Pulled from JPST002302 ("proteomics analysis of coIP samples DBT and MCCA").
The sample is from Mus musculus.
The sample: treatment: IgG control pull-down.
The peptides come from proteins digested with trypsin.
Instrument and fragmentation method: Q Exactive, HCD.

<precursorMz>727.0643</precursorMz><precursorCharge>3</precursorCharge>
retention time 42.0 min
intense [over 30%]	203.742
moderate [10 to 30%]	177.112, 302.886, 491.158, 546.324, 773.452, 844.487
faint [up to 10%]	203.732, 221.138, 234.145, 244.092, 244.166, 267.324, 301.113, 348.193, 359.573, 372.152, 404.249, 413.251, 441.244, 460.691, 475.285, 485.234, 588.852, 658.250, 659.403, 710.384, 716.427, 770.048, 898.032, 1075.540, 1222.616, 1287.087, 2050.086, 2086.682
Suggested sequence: GDQALSFLKDFLAGGIAAAVSK (prob. 0.99)
Mods: none; Theoretical neutral mass: 2178.1685 Da; Error: +1.2 ppm; Share of listed intensity explained: 34%; Backbone bonds with an ion: 13 of 21; Protein match: ADP/ATP translocase 1 (Slc25a4, P48962); Location: 2-23; Organism: Mus musculus; Neutral mass: 2178.171 Da; Residues whose order the peaks leave open: G1-Q3, S6-D10, A19-V20, S21-K22
Peak annotations:
773.452	y9+
844.487	y10+
546.324	y6+
234.145	y2+
372.152	b4+
404.249	y4+
301.113	b3+
1075.540	b10+
1222.616	b11+
485.234	b5+
716.427	y8+
475.285	y5+
348.193	internal-LSF
659.403	y7+